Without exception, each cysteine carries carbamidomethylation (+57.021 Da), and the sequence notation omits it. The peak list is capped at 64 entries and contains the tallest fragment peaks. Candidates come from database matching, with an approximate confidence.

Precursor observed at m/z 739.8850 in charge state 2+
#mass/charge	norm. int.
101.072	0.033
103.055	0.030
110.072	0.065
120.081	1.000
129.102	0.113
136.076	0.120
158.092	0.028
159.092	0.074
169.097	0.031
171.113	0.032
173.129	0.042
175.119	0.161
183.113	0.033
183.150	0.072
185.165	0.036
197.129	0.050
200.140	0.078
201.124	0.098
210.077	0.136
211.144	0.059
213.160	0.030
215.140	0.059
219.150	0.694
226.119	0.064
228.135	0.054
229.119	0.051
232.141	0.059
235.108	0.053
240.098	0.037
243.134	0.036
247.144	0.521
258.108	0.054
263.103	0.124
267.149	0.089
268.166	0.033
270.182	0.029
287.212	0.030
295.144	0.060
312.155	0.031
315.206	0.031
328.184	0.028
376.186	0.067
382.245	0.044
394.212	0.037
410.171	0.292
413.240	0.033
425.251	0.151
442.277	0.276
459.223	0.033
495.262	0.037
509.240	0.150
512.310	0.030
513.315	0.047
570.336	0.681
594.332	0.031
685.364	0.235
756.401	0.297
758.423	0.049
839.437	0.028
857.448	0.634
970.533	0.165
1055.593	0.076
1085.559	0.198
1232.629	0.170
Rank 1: VFFDITADGAPLGR [near certain]
Modifications: none
Molecular formula: C68H103N17O20
Theoretical neutral mass: 1477.7565 Da
Precursor mass error: -0.7 ppm
Matched intensity: 82%
Bond coverage: 11 of 13
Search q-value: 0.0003
Neutral mass: 1477.755 Da
Residues the ladder does not order: V1-F2, P11-L12
Ions assigned: imm. F at 120.081; a2 at 219.150; y6 at 570.336; y9 at 857.448; b2 at 247.144; y8 at 756.401; internal-FFD at 410.171; y4 at 442.277; y7 at 685.364; y11 at 1085.559; y12 at 1232.629; y10 at 970.533; y1 at 175.119; y4-NH3 at 425.251; b4 at 509.240; internal-FD at 263.103; internal-DI-CO at 201.124; internal-FF-CO at 267.149; internal-PL-CO at 183.150; internal-FDI at 376.186; internal-GAP at 226.119; internal-FF at 295.144; y2 at 232.141; internal-IT at 215.140; internal-PL at 211.144; internal-FD-CO at 235.108; internal-DI at 229.119; internal-IT-H2O at 197.129; y5 at 513.315; b3 at 394.212; internal-PLG at 268.166; internal-LG at 171.113; internal-AP at 169.097; y1-NH3 at 158.092; y9-H2O at 839.437

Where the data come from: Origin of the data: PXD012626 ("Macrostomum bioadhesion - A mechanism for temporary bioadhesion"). Biological source: Macrostomum lignano. Conditions of this sample: strain: DV1. The digest was prepared with trypsin. The mass spectrometer used was Q Exactive, with HCD as the fragmentation method.